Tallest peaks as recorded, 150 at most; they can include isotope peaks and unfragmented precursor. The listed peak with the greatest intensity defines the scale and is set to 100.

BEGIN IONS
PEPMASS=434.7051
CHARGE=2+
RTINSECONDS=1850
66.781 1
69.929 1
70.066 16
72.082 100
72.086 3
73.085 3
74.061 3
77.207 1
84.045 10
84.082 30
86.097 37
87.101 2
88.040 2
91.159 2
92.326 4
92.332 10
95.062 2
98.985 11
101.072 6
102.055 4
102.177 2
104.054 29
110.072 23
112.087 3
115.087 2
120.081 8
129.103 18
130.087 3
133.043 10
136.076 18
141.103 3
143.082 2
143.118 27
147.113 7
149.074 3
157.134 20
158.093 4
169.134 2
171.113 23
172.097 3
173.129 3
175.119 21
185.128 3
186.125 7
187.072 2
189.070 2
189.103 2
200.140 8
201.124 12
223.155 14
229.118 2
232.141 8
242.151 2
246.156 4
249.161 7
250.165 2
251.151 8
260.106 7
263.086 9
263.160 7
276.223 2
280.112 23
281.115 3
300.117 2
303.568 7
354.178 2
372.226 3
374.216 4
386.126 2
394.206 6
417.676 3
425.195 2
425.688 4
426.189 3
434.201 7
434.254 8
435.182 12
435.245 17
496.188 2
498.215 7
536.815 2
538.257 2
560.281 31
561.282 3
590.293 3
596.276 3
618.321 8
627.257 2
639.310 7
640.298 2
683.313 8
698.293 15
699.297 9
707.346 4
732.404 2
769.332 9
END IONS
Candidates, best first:
* VAAEYC[Carbamidomethyl]R (medium, 65%)
* something else (very low, 35%)
Observed mass: 867.396 Da
Assigned peaks:
72.08	imm(V)
73.09	imm(V) isotope
84.05	imm(E-H2O)
102.06	imm(E)
112.09	imm(R-NH3)
133.04	imm(C(cam))
136.08	imm(Y)
143.12	a_2
158.09	y_1-NH3
171.11	b_2
175.12	y_1
242.15	b_3
498.22	y_3
627.26	y_4
698.29	y_5
699.30	y_5 isotope
769.33	y_6

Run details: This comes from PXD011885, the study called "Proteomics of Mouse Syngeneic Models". The sample is from Mus musculus. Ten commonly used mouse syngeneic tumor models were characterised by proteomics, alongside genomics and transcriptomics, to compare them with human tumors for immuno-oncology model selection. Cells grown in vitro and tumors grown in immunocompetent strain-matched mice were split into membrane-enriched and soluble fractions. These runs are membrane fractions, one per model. The sample: strain: F9; tumor type: teratocarcinoma; extract: membrane-enriched fraction. The protease here was trypsin. Recorded with HCD fragmentation (instrument: Q Exactive).